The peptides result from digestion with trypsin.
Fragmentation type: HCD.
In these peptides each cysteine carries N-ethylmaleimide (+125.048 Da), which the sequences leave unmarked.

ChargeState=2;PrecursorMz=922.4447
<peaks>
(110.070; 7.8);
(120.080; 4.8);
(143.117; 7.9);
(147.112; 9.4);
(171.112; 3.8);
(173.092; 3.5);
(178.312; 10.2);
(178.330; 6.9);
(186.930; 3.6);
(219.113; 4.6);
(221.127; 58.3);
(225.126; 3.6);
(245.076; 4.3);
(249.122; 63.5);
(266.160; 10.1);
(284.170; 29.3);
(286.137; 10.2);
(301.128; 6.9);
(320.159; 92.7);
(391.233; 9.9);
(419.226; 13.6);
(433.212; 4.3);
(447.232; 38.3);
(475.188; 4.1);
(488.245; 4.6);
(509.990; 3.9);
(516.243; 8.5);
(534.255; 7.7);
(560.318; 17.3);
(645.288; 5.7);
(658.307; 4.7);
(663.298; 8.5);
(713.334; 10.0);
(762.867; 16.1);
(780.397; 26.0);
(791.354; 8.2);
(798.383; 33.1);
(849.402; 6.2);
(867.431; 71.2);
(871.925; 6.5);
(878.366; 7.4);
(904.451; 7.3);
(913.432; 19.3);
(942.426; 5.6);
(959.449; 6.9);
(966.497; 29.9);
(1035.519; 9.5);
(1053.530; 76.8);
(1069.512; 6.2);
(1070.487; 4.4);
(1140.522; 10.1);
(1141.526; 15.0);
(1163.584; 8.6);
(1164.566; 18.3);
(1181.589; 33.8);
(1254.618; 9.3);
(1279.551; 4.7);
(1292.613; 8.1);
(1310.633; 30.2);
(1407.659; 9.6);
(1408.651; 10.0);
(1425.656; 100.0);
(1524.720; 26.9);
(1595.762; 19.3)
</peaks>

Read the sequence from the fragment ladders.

Precursor record: m/z 922.4447 | charge 2+ | neutral mass 1842.875 Da.

From a start of water plus a proton (19.018), the y ions read from the C-terminal end:
y1 147.112: +128.094 = K
y2 284.170: +137.058 = H
y3 447.232: +163.062 = Y
y4 560.318: +113.086 = L/I
y6 780.397: +220.079 = possibly G + Y
y7 867.431: +87.034 = S
y8 966.497: +99.066 = V
y9 1053.530: +87.033 = S
y10 1181.589: +128.059 = Q
y11 1310.633: +129.044 = E
y12 1425.656: +115.023 = D
y13 1524.720: +99.064 = V
y14 1595.762: +71.042 = A
From the final y ion to the whole peptide (MH+): 248.12 = possibly F + T

b series, N-terminal residue first, counted from a proton (1.007):
b2 249.122: +248.115 = possibly F + T
b3 320.159: +71.037 = A
b4 419.226: +99.067 = V
b5 534.255: +115.029 = D
b6 663.298: +129.043 = E
b7 791.354: +128.056 = Q

Putting the steps together: [248.115]AVDEQSVS[220.079]LYHK. This is not a full sequence. Any L could be I.

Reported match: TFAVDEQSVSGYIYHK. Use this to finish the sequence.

- TF: calculated 248.116, observed 248.115
- GY: calculated 220.085, observed 220.079
Peptide mass: 1842.879 Da (calculated).

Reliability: 99%
Fragment annotation: y1 = 147.112, y2 = 284.170, y3 = 447.232, y4 = 560.318, y6 = 780.397, y7 = 867.431, y8 = 966.497, y9 = 1053.530, y10 = 1181.589, y11 = 1310.633, y12 = 1425.656, y12^2 = 713.334, y13 = 1524.720, y13^2 = 762.867, y14 = 1595.762, y14^2 = 798.383, y15^2 = 871.925, b2 = 249.122, b3 = 320.159, b4 = 419.226, b5 = 534.255, b6 = 663.298, b7 = 791.354, y2-H2O = 266.160, y9-H2O = 1035.519, y10-H2O = 1163.584, y10-NH3 = 1164.566, y11-H2O = 1292.613, y12-H2O = 1407.659, b5-H2O = 516.243, b6-H2O = 645.288, b9-H2O = 959.449, a2 = 221.127, a4 = 391.233, p-H2O^2 = 913.432, AV-CO internal = 143.117, AV internal = 171.112, FA internal = 219.113, DE internal = 245.076, AVD internal = 286.137, YH internal = 301.128, immonium H = 110.070, immonium F = 120.080, y12-H2O+i = 1408.651